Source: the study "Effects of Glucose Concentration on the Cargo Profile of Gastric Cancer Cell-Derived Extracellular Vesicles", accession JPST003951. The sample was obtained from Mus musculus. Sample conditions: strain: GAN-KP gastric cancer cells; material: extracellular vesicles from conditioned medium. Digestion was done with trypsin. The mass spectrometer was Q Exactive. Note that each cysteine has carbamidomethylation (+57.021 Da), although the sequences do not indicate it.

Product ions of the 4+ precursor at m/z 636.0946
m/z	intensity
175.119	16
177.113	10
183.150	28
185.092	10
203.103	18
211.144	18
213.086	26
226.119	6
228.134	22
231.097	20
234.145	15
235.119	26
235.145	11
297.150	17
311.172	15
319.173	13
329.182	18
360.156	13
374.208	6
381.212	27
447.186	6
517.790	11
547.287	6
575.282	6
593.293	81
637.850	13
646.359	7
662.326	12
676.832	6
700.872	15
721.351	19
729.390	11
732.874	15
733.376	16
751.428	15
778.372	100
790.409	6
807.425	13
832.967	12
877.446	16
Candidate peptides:
1) KVPHTMLNLKEPLYVGGAPDFSK, probability 90%
Molecular formula: C117H185N29O32S; Intensity explained: 66%; Bond coverage: 9 of 22; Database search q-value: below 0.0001; Source protein: Agrin (Agrn, A2ASQ1)
Ion assignments: 778.37 -> y(8), 593.29 -> y(5), 381.21 -> y(3), 213.09 -> internal PD, 235.12 -> internal PH, 228.13 -> internal LN, 721.35 -> y(7), 211.14 -> b(2)-NH3, 297.15 -> y(5)^2+, 877.45 -> y(9), 751.43 -> b(13)^2+, 234.15 -> y(2), 360.16 -> internal PDF, 637.85 -> b(11)-NH3^2+, 832.97 -> b(14)^2+, 517.79 -> b(9)^2+, 185.09 -> internal PD-CO, 646.36 -> b(11)^2+, 447.19 -> internal PDFS, 374.21 -> internal PLY, 575.28 -> y(5)-H2O, 226.12 -> internal GAP